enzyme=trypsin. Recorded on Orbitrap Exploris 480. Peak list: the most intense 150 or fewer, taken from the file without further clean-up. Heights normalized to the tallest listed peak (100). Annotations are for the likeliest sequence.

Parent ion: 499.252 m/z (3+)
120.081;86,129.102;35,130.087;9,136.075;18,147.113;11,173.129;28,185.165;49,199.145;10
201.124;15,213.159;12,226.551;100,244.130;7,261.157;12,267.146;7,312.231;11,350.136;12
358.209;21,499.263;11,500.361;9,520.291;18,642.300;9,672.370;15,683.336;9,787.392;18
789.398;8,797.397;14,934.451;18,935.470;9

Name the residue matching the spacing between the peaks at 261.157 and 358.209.
The separation is 97.052, consistent with proline (P) at residue mass 97.053.

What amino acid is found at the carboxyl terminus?
That is lysine (K).

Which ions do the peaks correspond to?
y1 147.113; y2 261.157; y3 358.209; y4^2 244.130; y6 672.370; y7 787.392; y8 934.451; y11^2 642.300; b2 213.159; y1-H2O 129.102; y1-NH3 130.087; a2 185.165; int SDF 350.136; imm(F) 120.081

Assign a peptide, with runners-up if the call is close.
1. LVSDFFN[+0.9840]GKEPNK (99%)

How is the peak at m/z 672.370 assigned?
The peak at m/z 672.370 is y6: the last 6 residues (GKEPNK), charge 1+.

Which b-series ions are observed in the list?
b2.